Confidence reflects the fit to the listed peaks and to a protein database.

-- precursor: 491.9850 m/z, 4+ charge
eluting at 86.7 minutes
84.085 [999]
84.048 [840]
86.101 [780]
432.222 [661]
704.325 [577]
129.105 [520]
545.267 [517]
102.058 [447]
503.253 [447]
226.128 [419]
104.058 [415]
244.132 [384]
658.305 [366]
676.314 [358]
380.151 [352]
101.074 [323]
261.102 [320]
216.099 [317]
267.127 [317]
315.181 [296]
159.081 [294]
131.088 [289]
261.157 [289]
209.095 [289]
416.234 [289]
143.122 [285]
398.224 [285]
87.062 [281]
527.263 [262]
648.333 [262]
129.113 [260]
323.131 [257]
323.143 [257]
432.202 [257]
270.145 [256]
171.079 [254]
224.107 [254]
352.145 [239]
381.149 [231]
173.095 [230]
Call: KWTEMEQSAGLGGSAGNNK [90%]
Mods: none
Calculated mass: 1963.9058 Da
Explained intensity: 34%
Bonds covered: 8 of 18
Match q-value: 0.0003
Measured neutral mass: 1963.911 Da
Peak identities:
432.22,y4
704.33,y8
545.27,b4
503.25,y5
244.13,y2-NH3
658.31,b5-H2O
676.31,b5
216.10,int SAG
315.18,b2
261.16,y2
416.23,b3
398.22,b3-H2O
527.26,b4-H2O

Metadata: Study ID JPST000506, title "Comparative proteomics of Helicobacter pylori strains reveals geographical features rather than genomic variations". Conditions of this sample: organism: Helicobacter pylori. Digestion enzyme: trypsin.